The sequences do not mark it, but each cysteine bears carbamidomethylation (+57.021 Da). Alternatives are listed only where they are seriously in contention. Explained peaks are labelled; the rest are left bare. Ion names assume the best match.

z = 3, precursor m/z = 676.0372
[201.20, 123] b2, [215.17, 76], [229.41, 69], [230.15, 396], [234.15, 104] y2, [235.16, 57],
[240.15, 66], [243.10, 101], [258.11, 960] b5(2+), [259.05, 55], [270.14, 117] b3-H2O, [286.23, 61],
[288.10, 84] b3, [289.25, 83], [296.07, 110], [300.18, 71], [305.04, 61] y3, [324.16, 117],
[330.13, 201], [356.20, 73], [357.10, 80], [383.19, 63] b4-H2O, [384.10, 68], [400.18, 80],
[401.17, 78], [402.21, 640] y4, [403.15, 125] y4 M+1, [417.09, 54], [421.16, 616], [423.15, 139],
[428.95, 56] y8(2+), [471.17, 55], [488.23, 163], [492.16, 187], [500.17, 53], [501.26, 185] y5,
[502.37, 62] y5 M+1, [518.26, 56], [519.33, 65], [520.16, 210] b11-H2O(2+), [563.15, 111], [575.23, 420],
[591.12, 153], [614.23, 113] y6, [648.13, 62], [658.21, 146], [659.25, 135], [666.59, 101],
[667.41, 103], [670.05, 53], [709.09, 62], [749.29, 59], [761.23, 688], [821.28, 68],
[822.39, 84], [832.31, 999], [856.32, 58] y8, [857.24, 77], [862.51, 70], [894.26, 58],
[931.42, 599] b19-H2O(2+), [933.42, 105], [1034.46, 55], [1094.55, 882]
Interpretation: SLSINSVNGQGLNQIVPASK
Posterior probability: 90%
PTMs: none
Formula: C86H148N26O30
Theoretical neutral mass: 2025.0855 Da
Explained intensity: 32%
Backbone bonds with an ion: 9 of 19
Protein: Ribosome biogenesis GTPase A (rbgA, O31743)
Position in protein: 82-101
Order not fixed by the main ion series: S1-L2, I4-N5, S6-L12, N13-Q14, S19-K20

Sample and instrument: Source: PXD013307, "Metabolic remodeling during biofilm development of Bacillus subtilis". The sample under study is from Bacillus subtilis subsp. subtilis NCIB 3610 = ATCC 6051 = DSM 10. The sample: strain: NCIB 3610; material: pellicle biofilm cells; time: 28 h. Enzyme: trypsin. Peptides were fragmented with HCD. The fragment scans are low resolution (about ±0.5 m/z).